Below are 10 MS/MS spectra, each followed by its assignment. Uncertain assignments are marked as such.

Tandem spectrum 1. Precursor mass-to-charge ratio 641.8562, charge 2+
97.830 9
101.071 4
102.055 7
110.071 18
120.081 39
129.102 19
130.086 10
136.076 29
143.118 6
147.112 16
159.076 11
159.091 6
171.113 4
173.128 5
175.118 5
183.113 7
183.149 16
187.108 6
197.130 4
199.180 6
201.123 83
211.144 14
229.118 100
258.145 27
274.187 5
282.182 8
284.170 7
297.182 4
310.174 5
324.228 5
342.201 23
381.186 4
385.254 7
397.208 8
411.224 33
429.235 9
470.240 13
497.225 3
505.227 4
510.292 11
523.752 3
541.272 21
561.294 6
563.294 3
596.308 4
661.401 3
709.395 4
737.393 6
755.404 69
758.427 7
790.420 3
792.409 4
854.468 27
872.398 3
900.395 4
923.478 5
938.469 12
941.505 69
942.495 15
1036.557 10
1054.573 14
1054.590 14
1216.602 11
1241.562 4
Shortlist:
  DLLSVLTAAS(+27.99)HK - 90%
Mods: formylation on S10 | Error: +3.9 ppm | Source protein: RagB/SusD domain protein (Fjoh_0404, A5FMX2) | Protein positions: 177-188
Peak identities:
mz,ion
110.071,immonium H
129.102,y1-H2O
130.086,y1-NH3
147.112,y1
187.108,internal-SV
201.123,a2
229.118,b2
284.170,y2
342.201,b3
381.186,y3-H2O
411.224,b4-H2O
429.235,b4
470.240,y4
510.292,b5-H2O
541.272,y5
737.393,y7-H2O
755.404,y7
854.468,y8
941.505,y9
1054.590,y10

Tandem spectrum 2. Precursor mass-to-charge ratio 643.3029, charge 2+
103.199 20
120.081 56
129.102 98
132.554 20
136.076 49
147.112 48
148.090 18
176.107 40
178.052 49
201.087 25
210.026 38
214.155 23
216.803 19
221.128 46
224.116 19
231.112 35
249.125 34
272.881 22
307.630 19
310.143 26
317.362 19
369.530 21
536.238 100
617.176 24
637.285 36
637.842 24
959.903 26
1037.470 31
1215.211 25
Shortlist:
  FTAESITPEM(+31.99)K - 90%
Mods: dioxidation on M10 | Error: +0.4 ppm
Peak identities:
mz,ion
120.081,immonium F
129.102,y1-H2O
147.112,y1
201.087,internal-AE
221.128,a2
231.112,b2-H2O
249.125,b2
310.143,y2
536.238,b5
637.285,y5
1037.470,y9

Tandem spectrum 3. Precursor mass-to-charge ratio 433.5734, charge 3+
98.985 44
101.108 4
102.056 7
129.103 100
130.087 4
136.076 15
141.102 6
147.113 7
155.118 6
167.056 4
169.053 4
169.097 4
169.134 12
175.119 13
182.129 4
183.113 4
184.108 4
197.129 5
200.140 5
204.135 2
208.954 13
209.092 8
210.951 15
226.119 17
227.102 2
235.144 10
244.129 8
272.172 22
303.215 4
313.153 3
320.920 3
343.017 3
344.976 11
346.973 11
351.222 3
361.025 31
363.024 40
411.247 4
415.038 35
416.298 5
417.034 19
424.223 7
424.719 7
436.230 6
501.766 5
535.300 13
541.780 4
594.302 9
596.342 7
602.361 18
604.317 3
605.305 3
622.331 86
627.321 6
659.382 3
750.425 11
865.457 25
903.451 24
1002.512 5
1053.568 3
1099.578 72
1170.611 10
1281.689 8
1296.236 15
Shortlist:
  KAPVS(+27.99)ENELKR - 85%
  something unlisted - 15%
Mods: formylation on S5 | Error: -0.5 ppm
Peak identities:
mz,ion
101.108,a1
102.056,immonium E
175.119,y1
182.129,b2-H2O
183.113,b2-NH3
200.140,b2
303.215,y2
416.298,y3
501.766,y8^2
541.780,y9-NH3^2
659.382,y5
903.451,y7
1002.512,y8
1099.578,y9
1170.611,y10

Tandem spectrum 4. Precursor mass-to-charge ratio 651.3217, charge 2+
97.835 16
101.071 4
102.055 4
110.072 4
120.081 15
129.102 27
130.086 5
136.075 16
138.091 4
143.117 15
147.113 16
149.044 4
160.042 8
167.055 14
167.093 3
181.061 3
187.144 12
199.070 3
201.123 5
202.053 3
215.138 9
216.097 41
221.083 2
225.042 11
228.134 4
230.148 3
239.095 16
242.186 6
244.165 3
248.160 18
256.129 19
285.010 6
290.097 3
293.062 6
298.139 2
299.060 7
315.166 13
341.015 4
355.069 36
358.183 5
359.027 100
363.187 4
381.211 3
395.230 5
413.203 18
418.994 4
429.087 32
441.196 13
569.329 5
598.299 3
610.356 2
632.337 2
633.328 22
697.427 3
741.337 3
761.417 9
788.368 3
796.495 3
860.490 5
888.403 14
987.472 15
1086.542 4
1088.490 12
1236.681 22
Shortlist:
  TNVVFNYTN(+0.98)TK - 98%
Mods: deamidation on N9 | Error: -0.8 ppm | Source protein: SusC-like TonB-dependent receptor (Fjoh_0403, A5FMY7) | Protein positions: 376-386
Peak identities:
mz,ion
120.081,immonium F
129.102,y1-H2O
130.086,y1-NH3
136.075,immonium Y
147.113,y1
199.070,b2-NH3
216.097,b2
230.148,y2-H2O
248.160,y2
298.139,b3-NH3
315.166,b3
363.187,y3
741.337,y6
888.403,y7
987.472,y8
1086.542,y9

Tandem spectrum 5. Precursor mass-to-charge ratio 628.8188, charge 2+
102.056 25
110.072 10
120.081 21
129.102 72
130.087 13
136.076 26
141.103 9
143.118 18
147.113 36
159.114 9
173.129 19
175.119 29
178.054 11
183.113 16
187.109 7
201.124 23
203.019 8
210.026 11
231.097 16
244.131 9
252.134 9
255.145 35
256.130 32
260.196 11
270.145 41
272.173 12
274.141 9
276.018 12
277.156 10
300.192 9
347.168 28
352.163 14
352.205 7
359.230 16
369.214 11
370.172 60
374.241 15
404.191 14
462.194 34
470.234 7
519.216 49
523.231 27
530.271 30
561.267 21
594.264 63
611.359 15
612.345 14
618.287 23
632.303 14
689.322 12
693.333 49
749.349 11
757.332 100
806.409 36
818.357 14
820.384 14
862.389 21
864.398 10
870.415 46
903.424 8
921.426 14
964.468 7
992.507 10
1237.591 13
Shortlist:
  LSSVLYASM(+15.99)GRG - 90%
Mods: oxidation on M9 | Error: -0.0 ppm
Peak identities:
mz,ion
136.076,immonium Y
173.129,a2
183.113,b2-H2O
201.124,b2
256.130,internal-SSV-H2O
270.145,b3-H2O
274.141,internal-SSV
300.192,internal-SVL
369.214,b4-H2O
523.231,y5
530.271,y6-CH4SO
594.264,y6
693.333,y7-CH4SO
757.332,y7
870.415,y8

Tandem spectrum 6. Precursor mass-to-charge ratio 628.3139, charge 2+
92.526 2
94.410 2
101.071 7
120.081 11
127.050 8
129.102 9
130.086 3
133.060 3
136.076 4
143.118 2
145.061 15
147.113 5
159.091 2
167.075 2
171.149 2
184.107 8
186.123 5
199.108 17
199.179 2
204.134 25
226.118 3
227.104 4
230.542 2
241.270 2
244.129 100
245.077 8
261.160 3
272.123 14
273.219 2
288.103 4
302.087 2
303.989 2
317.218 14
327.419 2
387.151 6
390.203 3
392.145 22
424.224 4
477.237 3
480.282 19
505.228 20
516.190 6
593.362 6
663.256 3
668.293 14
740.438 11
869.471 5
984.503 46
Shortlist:
  (+57.02)-DVDEFIYIGK - 40%
  D(+57.02)VDEFIYIGK - 30%
  something unlisted - 30%
Same sequence; the site is what is uncertain.
Peak identities, taking the likeliest candidate:
mz,ion
120.081,immonium F
129.102,y1-H2O
130.086,y1-NH3
136.076,immonium Y
145.061,a1
147.113,y1
186.123,y2-H2O
204.134,y2
244.129,a2
245.077,internal-DE
261.160,internal-FI
272.123,b2
317.218,y3
387.151,b3
390.203,internal-EFI
392.145,internal-DEF
424.224,internal-FIY
480.282,y4
505.228,internal-DEFI
516.190,b4
593.362,y5
663.256,b5
740.438,y6
869.471,y7
984.503,y8

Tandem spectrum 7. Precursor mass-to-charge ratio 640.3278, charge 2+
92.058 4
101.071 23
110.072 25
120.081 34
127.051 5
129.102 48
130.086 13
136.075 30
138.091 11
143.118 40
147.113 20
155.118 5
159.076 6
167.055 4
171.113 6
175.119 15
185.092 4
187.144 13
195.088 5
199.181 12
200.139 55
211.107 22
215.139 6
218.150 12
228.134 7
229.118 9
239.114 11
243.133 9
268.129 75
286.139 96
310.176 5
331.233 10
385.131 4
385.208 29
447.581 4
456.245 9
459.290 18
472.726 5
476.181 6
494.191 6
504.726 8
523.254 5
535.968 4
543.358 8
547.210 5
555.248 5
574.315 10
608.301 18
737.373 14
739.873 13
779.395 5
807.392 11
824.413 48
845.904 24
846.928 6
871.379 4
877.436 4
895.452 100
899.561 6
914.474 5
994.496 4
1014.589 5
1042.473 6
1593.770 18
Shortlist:
  (+27.99)-VTGVASYDGAIAK - 90%
Mods: formylation on the N-terminus | Error: -3.5 ppm | Source protein: Uncharacterized conserved protein, contains GH25 family domain (SAMN05444388_10521, A0A1M5NIJ6) | Protein positions: 162-174
Peak identities:
mz,ion
129.102,y1-H2O
130.086,y1-NH3
136.075,immonium Y
143.118,internal-VA-CO
147.113,y1
159.076,internal-TG
171.113,internal-VA
200.139,y2-H2O
211.107,b2-H2O
218.150,y2
228.134,internal-GVA
229.118,b2
268.129,b3-H2O
286.139,b3
331.233,y3
385.208,b4
456.245,b5
459.290,y5
574.315,y6
807.392,y8-NH3
824.413,y8
877.436,y9-H2O
895.452,y9

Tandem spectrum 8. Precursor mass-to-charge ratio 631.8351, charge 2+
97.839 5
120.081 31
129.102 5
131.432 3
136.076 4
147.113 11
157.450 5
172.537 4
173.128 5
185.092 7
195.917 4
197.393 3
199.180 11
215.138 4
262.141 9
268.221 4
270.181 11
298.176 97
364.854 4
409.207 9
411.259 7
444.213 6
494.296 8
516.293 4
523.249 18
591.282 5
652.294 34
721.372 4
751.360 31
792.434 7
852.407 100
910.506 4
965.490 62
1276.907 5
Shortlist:
  (+27.99)-GVIITVENFDK - 85%
  something unlisted - 15%
Mods: formylation on the N-terminus | Error: +0.2 ppm
Peak identities:
mz,ion
120.081,immonium F
129.102,y1-H2O
147.113,y1
185.092,b2
215.138,internal-IT
262.141,y2
270.181,a3
298.176,b3
409.207,y3
411.259,b4
494.296,b5-H2O
523.249,y4
652.294,y5
751.360,y6
852.407,y7
965.490,y8

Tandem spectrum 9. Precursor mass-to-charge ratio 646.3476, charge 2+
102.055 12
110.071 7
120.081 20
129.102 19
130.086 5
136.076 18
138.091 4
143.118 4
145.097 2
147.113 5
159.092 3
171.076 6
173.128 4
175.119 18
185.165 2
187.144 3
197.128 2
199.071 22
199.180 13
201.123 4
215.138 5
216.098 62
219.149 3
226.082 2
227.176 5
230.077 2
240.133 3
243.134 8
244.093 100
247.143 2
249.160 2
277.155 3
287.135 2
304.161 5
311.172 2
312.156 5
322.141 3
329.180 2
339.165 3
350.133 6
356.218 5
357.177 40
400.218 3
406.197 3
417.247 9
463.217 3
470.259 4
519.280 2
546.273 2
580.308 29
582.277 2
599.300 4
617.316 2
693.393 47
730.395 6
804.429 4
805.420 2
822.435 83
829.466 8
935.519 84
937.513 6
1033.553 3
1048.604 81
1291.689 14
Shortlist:
  GE(+57.02)LLELYIER - 45%
  (+57.02)-GELLELYIER - 30%
  something unlisted - 25%
Same sequence; the site is what is uncertain.
Peak identities, taking the likeliest candidate:
mz,ion
102.055,immonium E
136.076,immonium Y
175.119,y1
199.180,internal-LL-CO
215.138,internal-LE-CO
216.098,a2
226.082,b2-H2O
227.176,internal-LL
243.134,internal-LE
244.093,b2
249.160,internal-LY-CO
277.155,internal-LY
287.135,y2-NH3
304.161,y2
329.180,a3
339.165,b3-H2O
356.218,internal-LLE
357.177,b3
400.218,y3-NH3
406.197,internal-ELY
417.247,y3
470.259,b4
519.280,internal-LELY
580.308,y4
599.300,b5
693.393,y5
804.429,y6-H2O
822.435,y6
935.519,y7
1048.604,y8
1291.689,prec

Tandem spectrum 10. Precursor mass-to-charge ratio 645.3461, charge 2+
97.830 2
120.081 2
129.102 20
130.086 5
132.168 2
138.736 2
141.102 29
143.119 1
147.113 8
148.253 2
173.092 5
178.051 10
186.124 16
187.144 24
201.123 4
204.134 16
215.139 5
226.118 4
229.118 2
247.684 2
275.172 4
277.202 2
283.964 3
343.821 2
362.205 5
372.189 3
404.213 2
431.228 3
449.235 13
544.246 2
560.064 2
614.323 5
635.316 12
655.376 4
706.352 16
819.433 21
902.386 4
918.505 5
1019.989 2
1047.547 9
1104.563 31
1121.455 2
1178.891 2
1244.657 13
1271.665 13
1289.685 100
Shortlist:
  (+57.02)-KGEVIAWSSAGK - 85%
  something unlisted - 15%
Mods: carbamidomethylation on the N-terminus | Error: +0.1 ppm | Source protein: Small ribosomal subunit protein uS11 (rpsK, A5FN17) | Protein positions: 36-47
Peak identities:
mz,ion
129.102,y1-H2O
130.086,y1-NH3
147.113,y1
186.124,b1
204.134,y2
226.118,b2-NH3
275.172,y3
362.205,y4
372.189,b3
431.228,y5-H2O
449.235,y5
635.316,y6
655.376,b6
706.352,y7
819.433,y8
918.505,y9
1047.547,y10
1104.563,y11
1289.685,prec

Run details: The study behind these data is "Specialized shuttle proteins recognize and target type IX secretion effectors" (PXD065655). The sample was taken from Flavobacterium johnsoniae. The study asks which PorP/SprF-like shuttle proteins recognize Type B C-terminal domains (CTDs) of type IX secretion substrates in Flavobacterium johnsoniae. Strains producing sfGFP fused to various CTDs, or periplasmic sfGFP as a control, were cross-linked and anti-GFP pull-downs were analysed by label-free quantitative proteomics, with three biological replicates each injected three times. Proteins were proteolysed with trypsin. These spectra were measured on Q Exactive Plus. Peaks come from MaxQuant's processed lists, in which most multiply charged fragments are given as 1+.